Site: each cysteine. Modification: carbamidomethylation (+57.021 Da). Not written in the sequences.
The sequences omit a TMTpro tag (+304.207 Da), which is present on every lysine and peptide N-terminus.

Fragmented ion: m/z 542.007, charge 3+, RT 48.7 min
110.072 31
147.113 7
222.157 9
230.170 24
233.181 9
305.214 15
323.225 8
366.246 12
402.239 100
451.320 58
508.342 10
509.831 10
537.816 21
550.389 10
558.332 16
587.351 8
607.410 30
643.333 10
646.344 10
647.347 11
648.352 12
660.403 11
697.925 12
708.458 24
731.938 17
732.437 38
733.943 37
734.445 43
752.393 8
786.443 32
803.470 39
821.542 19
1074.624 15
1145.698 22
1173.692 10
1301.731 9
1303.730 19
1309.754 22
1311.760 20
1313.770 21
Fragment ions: 402.239 b4++; 451.320 y1; 803.470 b4; 786.443 b4-NH3; 607.410 y3; 708.458 y4; 1145.698 a8; 537.816 b7++; 821.542 y5; 558.332 b2-NH3; 305.214 intact tag; 1074.624 b7; 550.389 y2; 1173.692 b8; 587.351 b8++
Possible peptides:
#1 RNLDITGVK (0.99)
Modifications: only the fixed ones | Calculated monoisotopic mass: 1622.9965 Da | Backbone bonds with an ion: 5 of 8 | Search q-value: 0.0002 | Organism: Homo sapiens | Order not shown by the fragments: R1-D4

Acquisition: Sample conditions: organism: Homo sapiens; influenza A virus; strain: A549; material: cells; fraction: F14. Digestion: trypsin. Fragmented by HCD.